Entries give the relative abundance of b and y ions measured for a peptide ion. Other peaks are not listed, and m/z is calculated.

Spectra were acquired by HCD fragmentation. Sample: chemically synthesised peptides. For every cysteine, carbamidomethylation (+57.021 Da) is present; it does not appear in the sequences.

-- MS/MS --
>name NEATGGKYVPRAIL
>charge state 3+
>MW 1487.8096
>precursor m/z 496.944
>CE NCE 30
132.102 -> I=11 = y1 | 244.093 -> I=27 = b2 | 245.186 -> I=1 = y2 | 285.192 -> I=8 = y5 2+ | 315.130 -> I=7 = b3 | 329.661 -> I=1 = b7 2+ |
334.726 -> I=1 = y6 2+ | 416.178 -> I=1 = b4 | 472.324 -> I=1 = y4 | 480.305 -> I=2 = y8 2+ | 508.816 -> I=3 = y9 2+ | 530.221 -> I=1 = b6 |
537.327 -> I=17 = y10 2+ | 569.377 -> I=100 = y5 | 587.851 -> I=37 = y11 2+ | 623.369 -> I=63 = y12 2+ | 658.315 -> I=2 = b7 | 668.445 -> I=15 = y6 |
687.891 -> I=13 = y13 2+ | 821.379 -> I=4 = b8 | 831.509 -> I=20 = y7 | 959.604 -> I=1 = y8 | 1016.625 -> I=1 = y9 | 1073.647 -> I=2 = y10

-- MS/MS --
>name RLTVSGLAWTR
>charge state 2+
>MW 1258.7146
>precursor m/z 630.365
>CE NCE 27
175.119 -> I=100 = y1 | 276.167 -> I=13 = y2 | 703.389 -> I=14 = y6 | 727.446 -> I=26 = b7 | 790.421 -> I=22 = y7 | 798.483 -> I=84 = b8 |
889.489 -> I=21 = y8 | 984.562 -> I=54 = b9 | 990.537 -> I=41 = y9 | 1085.610 -> I=41 = b10 | 1103.621 -> I=85 = y10

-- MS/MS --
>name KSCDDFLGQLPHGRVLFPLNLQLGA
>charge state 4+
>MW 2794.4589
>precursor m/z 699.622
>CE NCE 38
147.076 -> I=100 = y2 | 260.160 -> I=40 = y3 | 491.192 -> I=21 = b4 | 570.951 -> I=16 = b15 3+ | 606.219 -> I=42 = b5 | 608.646 -> I=24 = b16 3+ |
657.668 -> I=68 = b17 3+ | 690.019 -> I=28 = b18 3+ | 727.714 -> I=29 = b19 3+ | 753.287 -> I=18 = b6 | 765.728 -> I=33 = b20 3+ | 855.923 -> I=16 = b15 2+ |
866.371 -> I=18 = b7 | 912.465 -> I=58 = b16 2+ | 985.999 -> I=82 = b17 2+ | 1051.451 -> I=25 = b9 | 1091.067 -> I=21 = b19 2+ | 1148.089 -> I=26 = b20 2+ |
1164.535 -> I=20 = b10

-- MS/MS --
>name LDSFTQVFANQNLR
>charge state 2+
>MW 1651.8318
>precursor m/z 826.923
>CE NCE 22
175.119 -> I=11 = y1 | 229.118 -> I=3 = b2 | 288.203 -> I=5 = y2 | 316.150 -> I=6 = b3 | 402.246 -> I=10 = y3 | 463.219 -> I=4 = b4 |
530.305 -> I=9 = y4 | 564.266 -> I=5 = b5 | 595.817 -> I=4 = y10 2+ | 644.347 -> I=26 = y5 | 669.352 -> I=4 = y11 2+ | 692.325 -> I=13 = b6 |
712.868 -> I=7 = y12 2+ | 715.385 -> I=41 = y6 | 770.381 -> I=1 = y13 2+ | 791.393 -> I=28 = b7 | 862.453 -> I=100 = y7 | 938.462 -> I=10 = b8 |
961.521 -> I=37 = y8 | 1009.499 -> I=8 = b9 | 1089.580 -> I=23 = y9 | 1123.542 -> I=2 = b10 | 1190.628 -> I=23 = y10 | 1251.600 -> I=5 = b11 |
1337.696 -> I=1 = y11 | 1365.643 -> I=2 = b12 | 1478.727 -> I=4 = b13

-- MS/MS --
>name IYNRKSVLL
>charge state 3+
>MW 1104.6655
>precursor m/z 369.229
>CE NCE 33
132.102 -> I=100 = y1 | 245.186 -> I=26 = y2 | 277.155 -> I=7 = b2 | 338.200 -> I=5 = b5 2+ | 381.716 -> I=20 = b6 2+ | 431.251 -> I=20 = b7 2+ |
487.793 -> I=4 = b8 2+ | 496.798 -> I=20 = y8 2+ | 547.299 -> I=8 = b4 | 675.394 -> I=16 = b5 | 762.426 -> I=22 = b6 | 829.525 -> I=5 = y7 |
861.494 -> I=75 = b7

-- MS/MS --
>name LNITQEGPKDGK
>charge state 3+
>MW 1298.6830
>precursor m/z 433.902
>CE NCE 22
147.113 -> I=1 = y1 | 204.134 -> I=19 = y2 | 228.134 -> I=44 = b2 | 301.169 -> I=4 = y6 2+ | 319.161 -> I=2 = y3 | 341.218 -> I=4 = b3 |
365.690 -> I=1 = y7 2+ | 429.719 -> I=17 = y8 2+ | 442.266 -> I=1 = b4 | 480.243 -> I=66 = y9 2+ | 536.785 -> I=100 = y10 2+ | 544.309 -> I=2 = y5 |
548.785 -> I=4 = b10 2+ | 577.296 -> I=2 = b11 2+ | 593.807 -> I=73 = y11 2+ | 601.330 -> I=6 = y6 | 730.373 -> I=5 = y7 | 858.432 -> I=3 = y8 |
959.479 -> I=5 = y9

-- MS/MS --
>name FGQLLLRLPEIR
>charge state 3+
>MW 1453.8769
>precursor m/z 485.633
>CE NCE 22
175.119 -> I=1 = y1 | 205.097 -> I=17 = b2 | 257.653 -> I=3 = y4 2+ | 288.203 -> I=11 = y2 | 333.156 -> I=18 = b3 | 392.245 -> I=8 = y6 2+ |
414.758 -> I=6 = b7 2+ | 417.246 -> I=1 = y3 | 446.240 -> I=6 = b4 | 448.787 -> I=22 = y7 2+ | 471.300 -> I=6 = b8 2+ | 505.329 -> I=40 = y8 2+ |
514.298 -> I=15 = y4 | 559.324 -> I=3 = b5 | 561.872 -> I=65 = y9 2+ | 584.348 -> I=2 = b10 2+ | 625.901 -> I=57 = y10 2+ | 627.382 -> I=2 = y5 |
654.411 -> I=100 = y11 2+ | 672.408 -> I=1 = b6 | 828.509 -> I=1 = b7 | 941.593 -> I=1 = b8

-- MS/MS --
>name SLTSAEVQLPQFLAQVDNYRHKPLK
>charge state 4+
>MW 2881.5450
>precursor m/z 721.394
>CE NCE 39
147.113 -> I=31 = y1 | 201.123 -> I=64 = b2 | 260.197 -> I=16 = y2 | 302.171 -> I=13 = b3 | 357.250 -> I=100 = y3 | 460.240 -> I=10 = b5 |
485.345 -> I=13 = y4 | 585.823 -> I=2 = y9 2+ | 589.283 -> I=19 = b6 | 622.404 -> I=4 = y5 | 635.357 -> I=5 = y10 2+ | 652.027 -> I=5 = y16 3+ |
688.351 -> I=10 = b7 | 699.386 -> I=19 = y11 2+ | 734.905 -> I=27 = y12 2+ | 778.505 -> I=4 = y6 | 791.447 -> I=17 = y13 2+ | 816.410 -> I=7 = b8 |
864.981 -> I=24 = y14 2+ | 929.010 -> I=8 = y15 2+ | 929.494 -> I=11 = b9 | 941.568 -> I=4 = y7 | 977.536 -> I=40 = y16 2+ | 1034.078 -> I=6 = y17 2+ |
1055.611 -> I=13 = y8 | 1154.605 -> I=2 = b11 | 1170.638 -> I=17 = y9 | 1269.706 -> I=14 = y10 | 1397.765 -> I=11 = y11 | 1468.802 -> I=19 = y12 |
1581.886 -> I=6 = y13 | 1728.954 -> I=5 = y14

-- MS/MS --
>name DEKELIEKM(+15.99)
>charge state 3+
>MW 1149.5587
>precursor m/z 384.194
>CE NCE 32
166.053 -> I=100 = y1 | 294.148 -> I=79 = y2 | 373.172 -> I=22 = b3 | 423.191 -> I=66 = y3 | 502.214 -> I=81 = b4 | 536.275 -> I=28 = y4 |
615.298 -> I=41 = b5

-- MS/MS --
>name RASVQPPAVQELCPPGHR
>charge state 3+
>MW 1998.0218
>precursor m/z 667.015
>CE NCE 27
175.119 -> I=12 = y1 | 271.656 -> I=5 = b5 2+ | 282.156 -> I=25 = y5 2+ | 320.182 -> I=18 = b6 2+ | 362.171 -> I=11 = y6 2+ | 368.709 -> I=13 = b7 2+ |
404.227 -> I=13 = b8 2+ | 414.246 -> I=4 = b4 | 418.713 -> I=3 = y7 2+ | 453.761 -> I=18 = b9 2+ | 466.252 -> I=11 = y4 | 517.791 -> I=11 = b10 2+ |
542.305 -> I=100 = b5 | 547.264 -> I=4 = y9 2+ | 563.305 -> I=91 = y5 | 582.312 -> I=44 = b11 2+ | 596.798 -> I=4 = y10 2+ | 638.854 -> I=8 = b12 2+ |
639.357 -> I=11 = b6 | 680.843 -> I=3 = y12 2+ | 718.869 -> I=8 = b13 2+ | 723.336 -> I=54 = y6 | 729.370 -> I=30 = y13 2+ | 807.447 -> I=39 = b8 |
836.420 -> I=30 = y7 | 906.516 -> I=29 = b9 | 965.462 -> I=22 = y8 | 1034.574 -> I=7 = b10 | 1093.521 -> I=21 = y9 | 1163.617 -> I=17 = b11 |
1192.589 -> I=4 = y10 | 1263.626 -> I=3 = y11 | 1276.701 -> I=8 = b12 | 1360.679 -> I=2 = y12 | 1436.731 -> I=5 = b13

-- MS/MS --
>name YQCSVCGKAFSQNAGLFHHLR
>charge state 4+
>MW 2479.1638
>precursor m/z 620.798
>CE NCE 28
175.119 -> I=10 = y1 | 281.664 -> I=6 = y4 2+ | 288.203 -> I=4 = y2 | 292.129 -> I=41 = b2 | 355.198 -> I=7 = y5 2+ | 425.262 -> I=10 = y3 |
440.251 -> I=6 = y7 2+ | 452.160 -> I=5 = b3 | 475.770 -> I=4 = y8 2+ | 532.791 -> I=7 = y9 2+ | 561.634 -> I=5 = y15 3+ | 562.321 -> I=15 = y4 |
614.978 -> I=29 = y16 3+ | 640.336 -> I=10 = y11 2+ | 648.000 -> I=7 = y17 3+ | 677.011 -> I=21 = y18 3+ | 709.389 -> I=17 = y5 | 713.871 -> I=11 = y12 2+ |
730.355 -> I=100 = y19 3+ | 749.389 -> I=13 = y13 2+ | 773.041 -> I=7 = y20 3+ | 813.437 -> I=3 = y14 2+ | 841.947 -> I=10 = y15 2+ | 879.495 -> I=19 = y7 |
921.963 -> I=11 = y16 2+ | 950.532 -> I=8 = y8 | 971.497 -> I=8 = y17 2+ | 1015.013 -> I=5 = y18 2+ | 1064.575 -> I=4 = y9 | 1279.665 -> I=2 = y11

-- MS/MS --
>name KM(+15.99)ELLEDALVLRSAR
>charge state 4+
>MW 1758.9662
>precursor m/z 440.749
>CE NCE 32
175.119 -> I=14 = y1 | 276.138 -> I=5 = b2 | 301.690 -> I=5 = y5 2+ | 333.188 -> I=4 = y3 | 351.224 -> I=25 = y6 2+ | 405.180 -> I=10 = b3 |
407.767 -> I=27 = y7 2+ | 443.285 -> I=64 = y8 2+ | 489.289 -> I=3 = y4 | 500.799 -> I=100 = y9 2+ | 518.264 -> I=40 = b4 | 565.320 -> I=67 = y10 2+ |
621.862 -> I=8 = y11 2+ | 631.348 -> I=20 = b5

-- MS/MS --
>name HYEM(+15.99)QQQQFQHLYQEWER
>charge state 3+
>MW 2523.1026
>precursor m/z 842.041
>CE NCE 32
175.119 -> I=35 = y1 | 301.130 -> I=86 = b2 | 304.162 -> I=5 = y2 | 430.172 -> I=7 = b3 | 481.195 -> I=13 = b7 2+ | 490.241 -> I=29 = y3 |
545.225 -> I=6 = b8 2+ | 577.208 -> I=7 = b4 | 580.778 -> I=24 = y8 2+ | 618.759 -> I=5 = b9 2+ | 619.283 -> I=27 = y4 | 718.341 -> I=6 = y10 2+ |
747.342 -> I=32 = y5 | 751.318 -> I=15 = b11 2+ | 807.860 -> I=7 = b12 2+ | 833.325 -> I=13 = b6 | 889.391 -> I=4 = b13 2+ | 910.405 -> I=100 = y6 |
961.383 -> I=13 = b7 | 1023.489 -> I=67 = y7 | 1089.442 -> I=8 = b8 | 1112.497 -> I=7 = y16 2+ | 1160.548 -> I=47 = y8 | 1194.029 -> I=12 = y17 2+ |
1236.510 -> I=6 = b9 | 1288.607 -> I=16 = y9 | 1435.675 -> I=7 = y10